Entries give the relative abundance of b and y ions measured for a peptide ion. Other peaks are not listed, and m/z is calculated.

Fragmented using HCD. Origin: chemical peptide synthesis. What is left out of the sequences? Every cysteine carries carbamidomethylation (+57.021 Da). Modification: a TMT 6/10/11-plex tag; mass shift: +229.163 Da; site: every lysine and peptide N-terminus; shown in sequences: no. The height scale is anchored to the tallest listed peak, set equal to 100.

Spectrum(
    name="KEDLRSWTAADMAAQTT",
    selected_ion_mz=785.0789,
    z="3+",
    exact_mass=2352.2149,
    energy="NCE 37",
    peak_list=[
    (120.07, 9, "y1"),
    (221.11, 12, "y2"),
    (349.17, 2, "y3"),
    (416.25, 8, "b3++"),
    (550.85, 3, "b5++"),
    (587.43, 2, "b1"),
    (716.47, 1, "b2"),
    (737.92, 3, "b8++"),
    (773.44, 6, "b9++"),
    (808.96, 6, "b10++"),
    (831.50, 22, "b3"),
    (866.48, 100, "b11++"),
    (932.00, 27, "b12++"),
    (967.51, 28, "b13++"),
    (1003.03, 13, "b14++"),
    (1067.06, 5, "b15++")
]
)

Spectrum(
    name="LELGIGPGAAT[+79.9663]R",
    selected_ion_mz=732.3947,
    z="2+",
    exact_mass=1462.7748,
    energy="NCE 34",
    peak_list=[
    (175.12, 72, "y1"),
    (343.25, 74, "b1"),
    (472.30, 100, "b2"),
    (498.21, 2, "y4"),
    (585.38, 50, "b3"),
    (642.40, 73, "b4"),
    (652.28, 3, "y6"),
    (709.30, 5, "y7"),
    (755.49, 69, "b5"),
    (812.51, 59, "b6"),
    (879.41, 4, "y9"),
    (966.58, 14, "b8"),
    (992.49, 3, "y10"),
    (1037.62, 24, "b9"),
    (1108.66, 12, "b10")
]
)

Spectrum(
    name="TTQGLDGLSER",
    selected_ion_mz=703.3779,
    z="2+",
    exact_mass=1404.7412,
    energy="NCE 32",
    peak_list=[
    (175.12, 38, "y1"),
    (304.16, 3, "y2"),
    (331.22, 14, "b1"),
    (391.19, 3, "y3"),
    (432.27, 8, "b2"),
    (560.32, 12, "b3"),
    (561.30, 100, "y5"),
    (617.35, 13, "b4"),
    (676.33, 6, "y6"),
    (730.43, 10, "b5"),
    (789.41, 2, "y7"),
    (845.46, 70, "b6"),
    (902.48, 26, "b7"),
    (974.49, 7, "y9"),
    (1015.56, 15, "b8"),
    (1075.54, 20, "y10"),
    (1102.59, 5, "b9"),
    (1231.64, 18, "b10")
]
)

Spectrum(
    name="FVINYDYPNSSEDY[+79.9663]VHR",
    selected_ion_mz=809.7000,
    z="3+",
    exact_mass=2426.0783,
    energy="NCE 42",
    peak_list=[
    (175.12, 57, "y1"),
    (312.18, 19, "y2"),
    (377.24, 72, "b1"),
    (411.25, 9, "y3"),
    (476.31, 100, "b2"),
    (589.39, 59, "b3"),
    (593.73, 3, "y9++"),
    (654.28, 28, "y4"),
    (703.43, 67, "b4"),
    (769.30, 14, "y5"),
    (866.50, 6, "b5"),
    (898.35, 4, "y6"),
    (981.52, 63, "b6"),
    (985.38, 13, "y7"),
    (1072.41, 12, "y8"),
    (1144.59, 4, "b7"),
    (1283.51, 10, "y10")
]
)

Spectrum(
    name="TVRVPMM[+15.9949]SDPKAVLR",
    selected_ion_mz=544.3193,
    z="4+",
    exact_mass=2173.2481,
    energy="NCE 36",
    peak_list=[
    (175.12, 18, "y1"),
    (288.20, 1, "y2"),
    (293.70, 7, "b3++"),
    (331.22, 2, "b1"),
    (343.23, 2, "b4++"),
    (430.29, 2, "b2"),
    (456.81, 100, "y6++"),
    (497.27, 2, "y11+++"),
    (514.33, 3, "y7++"),
    (557.84, 4, "y8++"),
    (572.99, 2, "b11+++"),
    (596.67, 4, "b12+++"),
    (629.69, 5, "b13+++"),
    (631.36, 2, "y9++"),
    (631.83, 19, "b9++"),
    (667.39, 3, "b14+++"),
    (745.41, 2, "y11++")
]
)

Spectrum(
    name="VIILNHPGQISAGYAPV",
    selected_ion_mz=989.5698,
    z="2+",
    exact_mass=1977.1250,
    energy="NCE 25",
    peak_list=[
    (215.14, 10, "y2"),
    (286.18, 3, "y3"),
    (329.24, 2, "b1"),
    (442.32, 1, "b2"),
    (555.41, 2, "b3"),
    (601.37, 3, "b9++"),
    (657.91, 8, "b10++"),
    (664.33, 1, "y7"),
    (668.49, 1, "b4"),
    (701.42, 4, "b11++"),
    (736.94, 7, "b12++"),
    (765.45, 11, "b13++"),
    (782.53, 3, "b5"),
    (846.99, 36, "b14++"),
    (882.50, 100, "b15++"),
    (919.59, 11, "b6"),
    (931.03, 2, "b16++"),
    (1059.55, 4, "y11"),
    (1201.73, 1, "b9"),
    (1314.81, 2, "b10"),
    (1764.00, 2, "b15")
]
)

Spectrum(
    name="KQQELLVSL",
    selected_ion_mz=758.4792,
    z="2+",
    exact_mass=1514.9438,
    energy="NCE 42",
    peak_list=[
    (132.10, 2, "y1"),
    (219.13, 6, "y2"),
    (486.80, 100, "b4++"),
    (543.34, 53, "b5++"),
    (587.43, 4, "b1"),
    (599.88, 17, "b6++"),
    (649.42, 2, "b7++"),
    (715.49, 2, "b2"),
    (843.55, 2, "b3"),
    (972.59, 6, "b4"),
    (1085.67, 3, "b5"),
    (1198.76, 1, "b6")
]
)

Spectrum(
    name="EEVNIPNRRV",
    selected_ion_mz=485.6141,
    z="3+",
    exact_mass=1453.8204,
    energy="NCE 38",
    peak_list=[
    (215.65, 2, "y3++"),
    (274.19, 9, "y2"),
    (321.20, 11, "y5++"),
    (359.21, 25, "b1"),
    (377.74, 5, "y6++"),
    (434.76, 20, "y7++"),
    (484.29, 18, "y8++"),
    (488.26, 100, "b2"),
    (548.81, 9, "y9++"),
    (587.32, 55, "b3"),
    (591.33, 7, "b8++"),
    (641.38, 11, "y5"),
    (701.37, 80, "b4"),
    (814.45, 5, "b5")
]
)